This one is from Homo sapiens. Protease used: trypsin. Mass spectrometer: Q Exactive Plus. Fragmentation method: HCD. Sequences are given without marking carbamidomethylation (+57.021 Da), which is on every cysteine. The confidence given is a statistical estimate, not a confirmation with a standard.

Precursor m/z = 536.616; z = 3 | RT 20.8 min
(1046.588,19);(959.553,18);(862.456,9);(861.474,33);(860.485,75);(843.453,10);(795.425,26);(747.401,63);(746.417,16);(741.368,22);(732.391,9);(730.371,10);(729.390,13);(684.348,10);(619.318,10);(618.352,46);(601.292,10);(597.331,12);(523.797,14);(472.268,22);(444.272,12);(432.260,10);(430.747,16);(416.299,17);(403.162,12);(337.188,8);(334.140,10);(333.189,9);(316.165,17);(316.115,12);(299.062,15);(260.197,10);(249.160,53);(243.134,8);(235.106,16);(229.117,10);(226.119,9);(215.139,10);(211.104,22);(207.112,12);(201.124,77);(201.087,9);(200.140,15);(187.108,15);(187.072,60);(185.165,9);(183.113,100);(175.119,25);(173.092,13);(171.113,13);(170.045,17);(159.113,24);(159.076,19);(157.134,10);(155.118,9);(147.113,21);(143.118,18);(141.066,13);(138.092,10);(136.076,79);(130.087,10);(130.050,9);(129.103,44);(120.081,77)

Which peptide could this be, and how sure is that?
EVGEFSVLESDRLK
Conf.: 99%
Other candidates: none close

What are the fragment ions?
120.081 Imm-F, 129.103 y1-18, 130.087 y1-17, 147.113 y1, 200.140 y3-17^2, 201.124 a2, 229.117 b2, 260.197 y2, 334.140 GEF internal, 416.299 y3, 430.747 y7^2, 523.797 y9^2, 597.331 y10^2, 618.352 y5, 729.390 y6-18, 730.371 y6-17, 747.401 y6, 843.453 y7-17, 860.485 y7, 959.553 y8, 1046.588 y9
Probable second peptide in the scan: ARPFPDGLAEDIDKGEVSAR, charge 4, m/z 536.53; its peaks: 175.119 y1, 333.189 y3, 432.260 y4, 472.268 b4, 684.348 b6, 741.368 b7, 746.417 y7